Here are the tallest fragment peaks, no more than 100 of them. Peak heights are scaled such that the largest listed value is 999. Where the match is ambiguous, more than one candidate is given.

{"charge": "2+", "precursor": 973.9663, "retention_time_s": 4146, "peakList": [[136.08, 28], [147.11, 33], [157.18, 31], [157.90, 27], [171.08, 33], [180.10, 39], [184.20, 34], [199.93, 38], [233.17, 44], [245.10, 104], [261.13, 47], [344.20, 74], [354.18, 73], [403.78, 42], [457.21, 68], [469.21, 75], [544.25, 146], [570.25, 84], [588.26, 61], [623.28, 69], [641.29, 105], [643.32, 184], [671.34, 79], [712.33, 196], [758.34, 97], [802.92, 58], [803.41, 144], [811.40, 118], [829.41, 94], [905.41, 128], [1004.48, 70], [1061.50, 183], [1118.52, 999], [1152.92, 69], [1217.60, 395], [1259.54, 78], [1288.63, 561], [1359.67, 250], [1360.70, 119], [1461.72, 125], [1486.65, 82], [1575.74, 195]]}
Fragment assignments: 354.18 = b5-H2O, 457.21 = y4, 469.21 = b6-H2O, 544.25 = y5, 570.25 = b7-H2O, 588.26 = b7, 641.29 = b8-H2O, 643.32 = y6, 712.33 = b9-H2O, 758.34 = y7, 811.40 = b10-H2O, 829.41 = b10, 905.41 = y8, 1004.48 = y9, 1061.50 = y10, 1118.52 = y11, 1217.60 = y12, 1288.63 = y13, 1359.67 = y14, 1575.74 = y16
Top hit: GTGGVDTAAVGGVFDVSNAD[-18.0106]R
Chance of being right: 80%
Neutral mass: 1945.918 Da

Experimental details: The sample under study is from Mus musculus. Sample conditions: material: brain tryptic digest; dose: 100 ng peptide injected. The proteins underwent trypsin digestion. The spectra come from Q Exactive, and fragmentation was by HCD.